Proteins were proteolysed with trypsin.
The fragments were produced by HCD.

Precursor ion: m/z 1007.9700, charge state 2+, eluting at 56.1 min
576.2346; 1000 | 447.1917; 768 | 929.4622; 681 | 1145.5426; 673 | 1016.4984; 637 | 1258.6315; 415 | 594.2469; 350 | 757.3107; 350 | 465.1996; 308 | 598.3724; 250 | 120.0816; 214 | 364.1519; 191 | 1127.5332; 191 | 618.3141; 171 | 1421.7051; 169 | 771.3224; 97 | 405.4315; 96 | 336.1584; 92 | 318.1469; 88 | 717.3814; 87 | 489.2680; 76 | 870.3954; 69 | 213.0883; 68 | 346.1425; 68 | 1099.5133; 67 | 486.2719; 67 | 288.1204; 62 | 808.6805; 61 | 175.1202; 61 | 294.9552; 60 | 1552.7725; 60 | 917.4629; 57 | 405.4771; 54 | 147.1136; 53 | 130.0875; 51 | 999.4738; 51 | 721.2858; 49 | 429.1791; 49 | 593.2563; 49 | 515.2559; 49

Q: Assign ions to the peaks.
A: 147.1136: y(1), 489.2680: y(4), 618.3141: y(5), 717.3814: y(6), 929.4622: y(8), 1016.4984: y(9), 1145.5426: y(10), 1258.6315: y(11), 1421.7051: y(12), 364.1519: b(3), 465.1996: b(4), 594.2469: b(5), 757.3107: b(6), 870.3954: b(7), 130.0875: y(1)-NH3, 999.4738: y(9)-NH3, 1127.5332: y(10)-H2O, 346.1425: b(3)-H2O, 447.1917: b(4)-H2O, 576.2346: b(5)-H2O, 336.1584: a(3), 213.0883: internal PD, 120.0816: Imm-F

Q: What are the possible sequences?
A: (ac)-SSFTEYIESPDVENEVK
Assignment confidence: firm